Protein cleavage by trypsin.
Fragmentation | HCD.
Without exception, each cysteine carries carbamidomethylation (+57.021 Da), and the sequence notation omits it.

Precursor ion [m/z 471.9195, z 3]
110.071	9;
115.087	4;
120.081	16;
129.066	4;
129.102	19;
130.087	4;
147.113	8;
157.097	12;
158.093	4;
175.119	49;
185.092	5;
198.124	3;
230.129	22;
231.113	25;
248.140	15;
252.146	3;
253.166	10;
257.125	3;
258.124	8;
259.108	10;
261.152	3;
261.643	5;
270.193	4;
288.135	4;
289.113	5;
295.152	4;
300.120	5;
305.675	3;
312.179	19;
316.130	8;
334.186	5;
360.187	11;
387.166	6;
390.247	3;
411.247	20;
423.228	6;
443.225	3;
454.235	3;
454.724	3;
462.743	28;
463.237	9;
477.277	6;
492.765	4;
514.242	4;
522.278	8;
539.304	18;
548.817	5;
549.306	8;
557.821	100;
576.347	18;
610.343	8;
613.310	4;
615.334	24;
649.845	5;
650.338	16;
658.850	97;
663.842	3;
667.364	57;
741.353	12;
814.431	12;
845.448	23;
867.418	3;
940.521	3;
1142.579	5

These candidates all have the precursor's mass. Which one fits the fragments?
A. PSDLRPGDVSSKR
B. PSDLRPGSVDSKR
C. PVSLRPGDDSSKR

Candidate A.

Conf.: 99%
Explained peaks:
y1 +R	175.119
y3 +SK	390.247
y4 +S	477.277
y5 +V	576.347
y8 +PGD	845.448
y8++	423.228
y10++ +LR	557.821
y11++ +D	615.334
y12++ +S	658.850
b2 +PS	185.092
b3 +D	300.120
y1-NH3	158.093
y9-NH3++	492.765
y10-H2O++	548.817
y10-NH3++	549.306
y12-H2O++	649.845
y12-NH3++	650.338
a2	157.097
int(LR)	270.193
Likely also present: QFGAQVHR (2+), giving y2 312.179, y3 411.247, y4 539.304, y5 610.343, y6 667.364, y7 814.431